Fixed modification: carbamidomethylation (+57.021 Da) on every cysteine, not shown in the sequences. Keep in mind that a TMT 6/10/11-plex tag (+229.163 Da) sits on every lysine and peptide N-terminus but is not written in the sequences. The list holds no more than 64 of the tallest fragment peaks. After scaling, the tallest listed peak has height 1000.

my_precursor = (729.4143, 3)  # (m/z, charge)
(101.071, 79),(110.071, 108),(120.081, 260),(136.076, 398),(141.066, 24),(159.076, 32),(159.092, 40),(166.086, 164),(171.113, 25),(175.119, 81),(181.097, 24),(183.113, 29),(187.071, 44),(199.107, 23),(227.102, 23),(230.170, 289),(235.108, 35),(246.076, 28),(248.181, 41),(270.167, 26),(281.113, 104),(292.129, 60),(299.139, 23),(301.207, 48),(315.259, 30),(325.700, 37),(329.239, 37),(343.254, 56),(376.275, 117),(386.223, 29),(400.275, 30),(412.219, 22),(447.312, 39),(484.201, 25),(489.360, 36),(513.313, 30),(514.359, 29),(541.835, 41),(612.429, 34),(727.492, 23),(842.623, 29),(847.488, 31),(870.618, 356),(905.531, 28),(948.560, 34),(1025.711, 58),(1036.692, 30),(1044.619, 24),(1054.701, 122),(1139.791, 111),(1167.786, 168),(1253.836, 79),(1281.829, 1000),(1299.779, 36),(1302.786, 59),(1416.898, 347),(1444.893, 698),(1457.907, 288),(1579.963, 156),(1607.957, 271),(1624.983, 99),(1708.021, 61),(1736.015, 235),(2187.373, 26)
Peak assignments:
* 166.086 = y1 +F
* 281.113 = y2 +D
* 343.254 = b1 +L
* 400.275 = b2 +G
* 870.618 = b4 +IK
* 1054.701 = b6 +PS
* 1167.786 = b7 +I
* 1281.829 = b8 +N
* 1444.893 = b9 +Y
* 1607.957 = b10 +Y
* 1736.015 = b11 +Q
* 1036.692 = b6-H2O
* 315.259 = a1
* 842.623 = a4
* 1139.791 = a7
* 1253.836 = a8
* 1416.898 = a9
* 1579.963 = a10
* 1708.021 = a11
* 159.076 = internal-AD-CO
* 171.113 = internal-GI
* 187.071 = internal-AD
* 292.129 = internal-YQ
* 412.219 = internal-PSIN
* 101.071 = imm. Q
* 120.081 = imm. F
* 136.076 = imm. Y
* 230.170 = tag ion
Peptide matches:
1. LGIKPSINYYQVADF [high]
PTMs: only the fixed ones
Formula: C98[13C]8H162N20[15N]2O27
Theoretical neutral mass: 2185.2189 Da
Bonds covered: 11 of 14
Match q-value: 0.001
Source protein: Ribonuclease T2 (RNASET2, O00584)
Taxon: Homo sapiens
Precursor neutral mass: 2185.221 Da
Cleavage: one end was not made by the enzyme
Stretches of unproven order: I3-K4, P5-S6, V12-A13

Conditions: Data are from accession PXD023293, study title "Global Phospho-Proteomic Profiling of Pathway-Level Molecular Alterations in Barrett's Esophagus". The sample comes from Homo sapiens. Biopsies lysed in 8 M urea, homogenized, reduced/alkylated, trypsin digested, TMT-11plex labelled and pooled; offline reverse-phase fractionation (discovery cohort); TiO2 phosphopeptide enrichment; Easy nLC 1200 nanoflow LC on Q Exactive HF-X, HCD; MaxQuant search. Sample details: material: esophageal biopsy; multiplexed: Barrett's esophagus, paired adjacent normal and non-Barrett's control biopsies. Enzyme: trypsin. Spectra from Q Exactive HF-X. Fragment m/z values are singly charged equivalents where a charge could be assigned, and as recorded otherwise.